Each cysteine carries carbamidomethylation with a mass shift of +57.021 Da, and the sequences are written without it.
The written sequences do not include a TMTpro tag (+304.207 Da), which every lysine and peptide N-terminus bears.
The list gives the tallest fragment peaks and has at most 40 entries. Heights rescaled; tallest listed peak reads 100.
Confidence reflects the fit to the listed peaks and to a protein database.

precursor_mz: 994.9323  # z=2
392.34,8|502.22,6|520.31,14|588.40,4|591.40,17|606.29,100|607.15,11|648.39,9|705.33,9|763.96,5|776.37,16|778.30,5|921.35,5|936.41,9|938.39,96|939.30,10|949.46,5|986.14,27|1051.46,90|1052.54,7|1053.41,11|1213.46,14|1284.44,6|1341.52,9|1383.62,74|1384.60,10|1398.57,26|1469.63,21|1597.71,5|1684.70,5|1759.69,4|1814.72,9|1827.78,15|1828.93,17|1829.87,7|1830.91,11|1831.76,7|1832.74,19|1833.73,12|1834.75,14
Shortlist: {"SQAGGACDCGDSNVMR": "99%"}
Elemental formula: C69[13C]7H126N24[15N]2O30S3
Calculated monoisotopic mass: 1987.8471 Da
Error: +1.5 ppm
Bonds covered: 11 of 15
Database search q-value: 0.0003
Taxon: Rattus norvegicus
Neutral mass: 1987.850 Da
Stretches of unproven order: G10-D11, S12-M15
Interpreted peaks: 392.34 -> b1, 520.31 -> b2, 588.40 -> y5-H2O, 591.40 -> b3, 606.29 -> y5, 607.15 -> y5 iso1, 648.39 -> b4, 705.33 -> b5, 776.37 -> b6, 778.30 -> y7, 921.35 -> y8-NH3, 936.41 -> b7, 938.39 -> y8, 939.30 -> y8 iso1, 986.14 -> prec-H2O^2, 1051.46 -> b8, 1052.54 -> b8 iso1, 1053.41 -> y9, 1213.46 -> y10, 1284.44 -> y11, 1341.52 -> y12, 1383.62 -> b11, 1384.60 -> b11 iso1, 1398.57 -> y13, 1469.63 -> y14, 1597.71 -> y15, 1814.72 -> b15

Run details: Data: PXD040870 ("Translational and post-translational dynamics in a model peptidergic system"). Sample species: Rattus norvegicus. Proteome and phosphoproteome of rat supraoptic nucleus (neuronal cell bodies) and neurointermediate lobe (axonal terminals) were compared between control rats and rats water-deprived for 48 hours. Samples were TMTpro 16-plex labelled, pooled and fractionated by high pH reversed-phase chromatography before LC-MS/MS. Experimental condition: strain: Sprague Dawley; material: supraoptic nucleus (neuronal cell bodies); group: treatments mixed within TMT plex: control and 48 h water deprivation; fraction: 12. The sample was digested using trypsin. Spectra were acquired by CID fragmentation; the instrument was Orbitrap Fusion Lumos. The fragment scans are low resolution (about ±0.5 m/z).